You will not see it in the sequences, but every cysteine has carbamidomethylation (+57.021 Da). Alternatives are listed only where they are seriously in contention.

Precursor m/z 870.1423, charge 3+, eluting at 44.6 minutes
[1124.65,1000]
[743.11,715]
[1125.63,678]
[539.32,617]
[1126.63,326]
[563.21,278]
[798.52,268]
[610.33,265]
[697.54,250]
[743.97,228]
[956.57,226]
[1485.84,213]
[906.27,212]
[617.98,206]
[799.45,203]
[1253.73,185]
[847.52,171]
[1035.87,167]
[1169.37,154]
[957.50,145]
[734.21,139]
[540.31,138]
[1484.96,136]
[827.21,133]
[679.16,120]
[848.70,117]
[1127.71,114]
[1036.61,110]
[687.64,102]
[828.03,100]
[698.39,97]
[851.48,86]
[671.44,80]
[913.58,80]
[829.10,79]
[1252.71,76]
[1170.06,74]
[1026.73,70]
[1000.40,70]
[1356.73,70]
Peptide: TEKPMKVVDNTLQPASATSAPAVPR (99%)
PTMs: none
Calculated monoisotopic mass: 2607.3690 Da
Error: +13.8 ppm
Peak annotations: 1124.65 is y12 | 743.11 is b13(2+) | 539.32 is y5 | 563.21 is y12(2+) | 798.52 is y8 | 610.33 is y6 | 697.54 is y7 | 956.57 is y10 | 906.27 is b17(2+) | 617.98 is y13-H2O(2+) | 1035.87 is b20(2+) | 1169.37 is b23(2+) | 957.50 is y10 M+1 | 734.21 is y15(2+) or b13-H2O(2+) | 540.31 is y5 M+1 | 1484.96 is b13 | 827.21 is b15(2+) | 679.16 is b12(2+) | 698.39 is y7 M+1 | 851.48 is y9-H2O | 913.58 is b8 | 1252.71 is y13 | 1026.73 is b20-H2O(2+) | 1000.40 is b19(2+) | 1356.73 is b12

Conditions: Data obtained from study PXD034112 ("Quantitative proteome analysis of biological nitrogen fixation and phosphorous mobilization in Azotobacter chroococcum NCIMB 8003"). The sample: organism: Azotobacter chroococcum; strain: NCIMB 8003; material: cells. The digestion used trypsin. Measured on Orbitrap Fusion (CID). Fragment masses are of low resolution, good to about 0.5 m/z.